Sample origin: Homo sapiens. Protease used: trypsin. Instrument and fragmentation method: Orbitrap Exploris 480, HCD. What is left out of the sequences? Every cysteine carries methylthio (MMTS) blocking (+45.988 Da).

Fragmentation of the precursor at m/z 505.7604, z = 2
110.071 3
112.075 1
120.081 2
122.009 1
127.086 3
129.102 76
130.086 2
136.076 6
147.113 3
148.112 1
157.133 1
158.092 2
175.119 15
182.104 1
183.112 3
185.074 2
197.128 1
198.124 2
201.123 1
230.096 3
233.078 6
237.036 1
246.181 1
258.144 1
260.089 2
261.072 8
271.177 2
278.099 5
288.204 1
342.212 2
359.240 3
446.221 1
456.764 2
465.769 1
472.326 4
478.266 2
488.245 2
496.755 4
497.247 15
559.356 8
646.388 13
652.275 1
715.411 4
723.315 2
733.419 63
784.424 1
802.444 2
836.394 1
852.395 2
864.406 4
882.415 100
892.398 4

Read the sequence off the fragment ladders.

A neutral mass of 1009.506 Da follows from the precursor at m/z 505.7604 with charge 2+.

With water plus a proton (19.018) as the starting point, the y ladder from the C-terminus reads:
y1 175.119: +156.101 = R
y2 288.204: +113.085 = L/I
y3 359.240: +71.036 = A
y4 472.326: +113.086 = L/I
y5 559.356: +87.030 = S
y6 646.388: +87.032 = S
y7 733.419: +87.031 = S
y8 882.415: +148.996 = C(+45.99)
End of the y ladder to MH+: 128.10 = K

Series: b; read from: N-terminus; start: a proton (1.007):
b2 278.099: +277.092 = possibly C(+45.99) + K, or N + Y (order not shown)
b(n) 652.275: +374.176 = a gap, not read here
b(n) 723.315: +71.040 = A
b(n) 836.394: +113.079 = L/I
Mass difference, last b ion to MH+ minus H2O: 156.11 = R

The peptide in the match is KCSSSLAIR, at 1009.505 Da by calculation. These steps cannot tell L from I.

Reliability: 99%
Assignments: 158.092 (y1-NH3+), 175.119 (y1+), 183.112 (SL-H2O internal), 201.123 (SL internal), 237.036 (CS internal), 260.089 (b2-H2O+), 261.072 (b2-NH3+), 271.177 (y2-NH3+), 278.099 (b2+), 288.204 (y2+), 342.212 (y3-NH3+), 359.240 (y3+), 472.326 (y4+), 496.755 (precursor-H2O++), 497.247 (precursor-NH3++), 559.356 (y5+), 646.388 (y6+), 652.275 (b6+), 715.411 (y7-H2O+), 723.315 (b7+), 733.419 (y7+), 836.394 (b8+), 864.406 (y8-H2O+), 882.415 (y8+)